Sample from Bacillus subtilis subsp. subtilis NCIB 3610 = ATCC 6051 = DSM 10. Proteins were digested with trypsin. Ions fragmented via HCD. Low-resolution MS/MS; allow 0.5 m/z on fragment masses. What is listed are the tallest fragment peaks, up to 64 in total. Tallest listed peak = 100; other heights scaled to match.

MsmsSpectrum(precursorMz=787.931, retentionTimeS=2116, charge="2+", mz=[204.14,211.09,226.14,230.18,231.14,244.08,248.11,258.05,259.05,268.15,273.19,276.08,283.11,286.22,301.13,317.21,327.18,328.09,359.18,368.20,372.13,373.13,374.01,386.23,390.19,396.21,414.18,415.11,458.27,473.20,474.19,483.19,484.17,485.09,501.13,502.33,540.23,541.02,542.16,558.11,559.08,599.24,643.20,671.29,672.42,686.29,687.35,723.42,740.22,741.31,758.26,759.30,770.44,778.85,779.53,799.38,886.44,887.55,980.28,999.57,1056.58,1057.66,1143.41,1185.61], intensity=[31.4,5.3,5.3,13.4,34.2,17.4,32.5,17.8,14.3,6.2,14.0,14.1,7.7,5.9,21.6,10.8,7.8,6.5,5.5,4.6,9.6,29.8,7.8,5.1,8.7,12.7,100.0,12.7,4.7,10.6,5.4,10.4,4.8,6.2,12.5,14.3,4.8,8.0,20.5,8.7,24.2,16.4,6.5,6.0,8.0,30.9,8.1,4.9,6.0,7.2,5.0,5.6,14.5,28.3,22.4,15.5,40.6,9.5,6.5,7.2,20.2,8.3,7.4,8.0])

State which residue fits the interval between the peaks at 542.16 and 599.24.
The gap amounts to 57.08; the matching residue is glycine (G) at residue mass 57.02.

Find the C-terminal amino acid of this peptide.
That is lysine (K).

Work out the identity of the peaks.
204.14 [y2 +GK], 317.21 [y3 +L], 414.18 [y4 +P], 542.16 [y5 +K], 599.24 [y6 +G], 686.29 [y7 +S], 799.38 [y8 +L], 886.44 [y9 +S], 999.57 [y10 +L], 1056.58 [y11 +G], 1185.61 [y12 +E], 276.08 [b2 +QF], 390.19 [b3 +N], 396.21 [y4-H2O], 258.05 [b2-H2O], 372.13 [b3-H2O], 373.13 [b3-NH3], 501.13 [b4-H2O], 558.11 [b5-H2O], 559.08 [b5-NH3], 671.29 [b6-H2O], 758.26 [b7-H2O], 759.30 [b7-NH3], 1143.41 [b11-H2O], 248.11 [a2], 778.85 [p-H2O^2], 374.01 [b3-NH3 M+1], 415.11 [y4 M+1], 687.35 [y7 M+1], 887.55 [y9 M+1], 1057.66 [y11 M+1]

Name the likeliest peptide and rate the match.
QFNEGLSLSGKPLGK (0.99)

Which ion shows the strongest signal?
It is y4 at m/z 414.18: the last 4 residues (PLGK), charge 1+.